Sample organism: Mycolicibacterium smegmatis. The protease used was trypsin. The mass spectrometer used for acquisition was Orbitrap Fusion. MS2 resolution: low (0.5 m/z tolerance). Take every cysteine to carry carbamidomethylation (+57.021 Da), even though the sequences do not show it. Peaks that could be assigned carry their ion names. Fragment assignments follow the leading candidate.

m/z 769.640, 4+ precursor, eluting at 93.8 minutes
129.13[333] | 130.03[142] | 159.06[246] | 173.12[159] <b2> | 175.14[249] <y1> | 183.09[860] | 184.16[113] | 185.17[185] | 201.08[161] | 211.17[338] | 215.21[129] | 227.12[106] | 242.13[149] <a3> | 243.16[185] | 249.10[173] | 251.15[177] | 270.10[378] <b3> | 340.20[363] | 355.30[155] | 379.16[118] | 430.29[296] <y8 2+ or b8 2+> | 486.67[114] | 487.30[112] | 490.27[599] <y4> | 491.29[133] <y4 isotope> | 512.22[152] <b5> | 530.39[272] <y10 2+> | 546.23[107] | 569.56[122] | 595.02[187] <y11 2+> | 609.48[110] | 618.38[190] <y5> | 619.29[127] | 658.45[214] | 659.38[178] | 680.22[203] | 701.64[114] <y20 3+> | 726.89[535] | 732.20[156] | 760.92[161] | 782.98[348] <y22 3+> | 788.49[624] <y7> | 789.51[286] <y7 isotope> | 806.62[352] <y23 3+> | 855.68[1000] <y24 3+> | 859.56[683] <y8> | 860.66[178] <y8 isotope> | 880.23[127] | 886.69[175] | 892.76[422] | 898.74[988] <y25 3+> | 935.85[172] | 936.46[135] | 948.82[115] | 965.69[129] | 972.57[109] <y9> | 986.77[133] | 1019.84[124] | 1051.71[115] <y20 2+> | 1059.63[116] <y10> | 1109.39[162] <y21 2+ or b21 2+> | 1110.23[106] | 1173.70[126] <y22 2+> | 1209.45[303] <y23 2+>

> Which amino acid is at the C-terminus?
R, that is, arginine.

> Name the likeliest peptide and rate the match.
1. GDPIEFAEDEGIRANTTAESLAGLKPAFR - 0.99

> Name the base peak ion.
The signal at m/z 855.68 corresponds to y24 3+, namely the last 24 residues (FAEDEGIRANTTAESLAGLKPAFR), charge 3+.

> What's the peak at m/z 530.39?
The signal at m/z 530.39 corresponds to y10 2+, namely the last 10 residues (SLAGLKPAFR), charge 2+.

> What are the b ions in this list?
b2, b3 and b5.